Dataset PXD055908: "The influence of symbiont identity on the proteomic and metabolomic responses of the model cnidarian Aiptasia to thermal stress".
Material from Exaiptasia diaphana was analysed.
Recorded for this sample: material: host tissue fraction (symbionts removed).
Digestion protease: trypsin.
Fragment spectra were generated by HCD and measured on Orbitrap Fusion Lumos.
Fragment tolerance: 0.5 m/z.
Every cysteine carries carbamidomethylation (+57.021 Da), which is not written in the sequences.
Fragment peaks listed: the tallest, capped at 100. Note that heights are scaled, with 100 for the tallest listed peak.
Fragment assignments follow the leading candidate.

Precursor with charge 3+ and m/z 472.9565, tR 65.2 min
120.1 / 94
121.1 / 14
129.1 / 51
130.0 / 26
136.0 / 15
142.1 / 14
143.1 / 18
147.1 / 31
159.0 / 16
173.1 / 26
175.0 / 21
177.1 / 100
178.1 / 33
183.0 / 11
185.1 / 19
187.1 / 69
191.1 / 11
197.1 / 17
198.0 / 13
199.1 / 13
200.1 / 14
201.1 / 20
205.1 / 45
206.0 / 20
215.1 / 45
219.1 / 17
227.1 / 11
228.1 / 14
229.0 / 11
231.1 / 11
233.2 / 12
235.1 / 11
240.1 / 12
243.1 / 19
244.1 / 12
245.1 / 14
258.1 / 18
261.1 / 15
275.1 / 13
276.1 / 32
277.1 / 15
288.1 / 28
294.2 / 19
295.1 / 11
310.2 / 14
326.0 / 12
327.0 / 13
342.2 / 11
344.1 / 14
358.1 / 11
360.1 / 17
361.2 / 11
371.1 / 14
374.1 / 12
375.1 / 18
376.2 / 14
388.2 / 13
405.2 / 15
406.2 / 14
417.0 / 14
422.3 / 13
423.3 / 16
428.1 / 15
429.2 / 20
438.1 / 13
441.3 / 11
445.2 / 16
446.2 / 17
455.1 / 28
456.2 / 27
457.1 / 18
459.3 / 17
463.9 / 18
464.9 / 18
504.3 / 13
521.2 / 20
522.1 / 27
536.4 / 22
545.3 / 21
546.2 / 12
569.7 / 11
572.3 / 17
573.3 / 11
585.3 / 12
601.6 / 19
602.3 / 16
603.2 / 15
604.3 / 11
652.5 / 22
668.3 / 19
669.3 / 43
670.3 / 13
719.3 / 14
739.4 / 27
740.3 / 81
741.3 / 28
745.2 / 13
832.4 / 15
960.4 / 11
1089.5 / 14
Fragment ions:
147.1: y1 +K
275.1: y2 +K
388.2: y3 +L
459.3: y4 +A
719.3: y6 +M[+15.9949]I
360.1: y6^2
832.4: y7 +L
417.0: y7^2
545.3: y9^2 +EQ
652.5: y11^2 +TI
215.1: b2 +LT
585.3: b5 +IEQ
423.3: b7^2 +LM[+15.9949]
129.1: y1-18
197.1: b2-18
310.2: b3-18
187.1: a2
572.3: y5 or b10^2
Peptide call: LTIEQLM[+15.9949]IALKK
Est. probability: 99%
Could also be: none found
Mods: oxidation on M7; Elemental formula: C64H117N15O18S; Theoretical neutral mass: 1415.8422 Da; Precursor error: +3.9 ppm; Explained intensity: 21%; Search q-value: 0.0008; Order not fixed by the main ion series: E4-Q5